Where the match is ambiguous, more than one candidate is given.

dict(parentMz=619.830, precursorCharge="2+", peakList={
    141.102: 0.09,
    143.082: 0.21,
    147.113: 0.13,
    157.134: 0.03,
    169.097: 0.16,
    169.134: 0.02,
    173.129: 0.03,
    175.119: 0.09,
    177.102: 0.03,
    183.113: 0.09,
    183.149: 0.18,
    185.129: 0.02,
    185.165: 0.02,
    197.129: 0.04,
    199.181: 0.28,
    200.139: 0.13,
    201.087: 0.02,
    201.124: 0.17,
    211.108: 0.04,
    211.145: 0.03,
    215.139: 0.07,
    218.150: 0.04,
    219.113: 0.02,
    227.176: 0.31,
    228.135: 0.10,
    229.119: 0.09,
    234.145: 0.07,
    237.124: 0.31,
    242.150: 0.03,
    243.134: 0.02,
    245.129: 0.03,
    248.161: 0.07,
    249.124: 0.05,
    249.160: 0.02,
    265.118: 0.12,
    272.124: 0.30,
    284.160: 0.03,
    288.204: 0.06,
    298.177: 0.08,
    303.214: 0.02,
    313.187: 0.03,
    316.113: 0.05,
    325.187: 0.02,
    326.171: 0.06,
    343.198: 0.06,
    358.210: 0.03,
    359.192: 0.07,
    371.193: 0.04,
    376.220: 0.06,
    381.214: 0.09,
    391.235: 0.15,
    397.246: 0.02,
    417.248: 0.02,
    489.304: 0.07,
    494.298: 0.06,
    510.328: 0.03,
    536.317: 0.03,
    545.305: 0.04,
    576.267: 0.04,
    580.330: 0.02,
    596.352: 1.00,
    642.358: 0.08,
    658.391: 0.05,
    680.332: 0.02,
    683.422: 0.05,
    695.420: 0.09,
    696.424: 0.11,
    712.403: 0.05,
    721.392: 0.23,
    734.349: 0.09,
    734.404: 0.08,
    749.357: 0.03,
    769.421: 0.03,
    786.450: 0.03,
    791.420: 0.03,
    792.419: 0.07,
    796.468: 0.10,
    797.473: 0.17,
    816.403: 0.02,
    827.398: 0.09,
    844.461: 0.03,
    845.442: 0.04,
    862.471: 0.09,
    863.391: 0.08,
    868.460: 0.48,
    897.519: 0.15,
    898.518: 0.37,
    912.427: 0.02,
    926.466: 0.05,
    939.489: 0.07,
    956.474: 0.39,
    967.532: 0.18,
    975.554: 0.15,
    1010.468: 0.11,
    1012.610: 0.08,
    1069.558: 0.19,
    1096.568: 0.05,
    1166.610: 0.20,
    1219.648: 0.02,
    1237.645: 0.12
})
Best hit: AAEVFTMLQTK
ID confidence: 90%
Taxon: Mus musculus
Order not fixed by the main ion series: T6-M7
Explained peaks:
- 147.11: y1
- 248.16: y2
- 376.22: y3
- 489.30: y4
- 721.39: y6
- 868.46: y7
- 967.53: y8
- 1096.57: y9
- 143.08: b2
- 272.12: b3
- 371.19: b4
- 358.21: y3-H2O
- 359.19: y3-NH3
- 343.20: a4

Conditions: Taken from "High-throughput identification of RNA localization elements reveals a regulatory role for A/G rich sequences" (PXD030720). In terms of species, the sample is from Mus musculus. Experimental condition: material: RNA pull-down eluate from differentiated neuronal cell lysate; extract: desthiobiotinylated RNA affinity purification. Proteins were subjected to digestion with trypsin. Acquisition instrument: Q Exactive HF. These are deconvoluted peaks, so an ion of higher charge, the precursor included, can appear at its 1+ m/z.